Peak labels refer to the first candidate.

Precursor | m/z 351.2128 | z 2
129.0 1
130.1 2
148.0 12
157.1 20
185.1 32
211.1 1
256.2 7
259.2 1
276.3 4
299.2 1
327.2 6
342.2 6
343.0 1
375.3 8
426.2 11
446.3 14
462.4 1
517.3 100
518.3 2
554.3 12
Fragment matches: 148.0 [y1] | 157.1 [a2] | 185.1 [b2] | 256.2 [b3] | 276.3 [y2] | 327.2 [b4] | 342.2 [parent-H2O++] | 375.3 [y3] | 426.2 [b5] | 446.3 [y4] | 517.3 [y5] | 518.3 [y5 iso1] | 554.3 [b6]
Putative peptide: ALAAVKE
Estimated confidence: 0.99
Modified residues: none; Error: -1.3 ppm; Bond coverage: 5 of 6; Neutral mass: 700.411 Da; Stretches of unproven order: A1-L2

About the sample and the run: This sample is of Bacteroides thetaiotaomicron origin. Experimental condition: strain: 3731. Digestion enzyme: trypsin. Spectra were recorded on LTQ Orbitrap Classic using CID fragmentation. Fragment masses are of low resolution, good to about 0.5 m/z.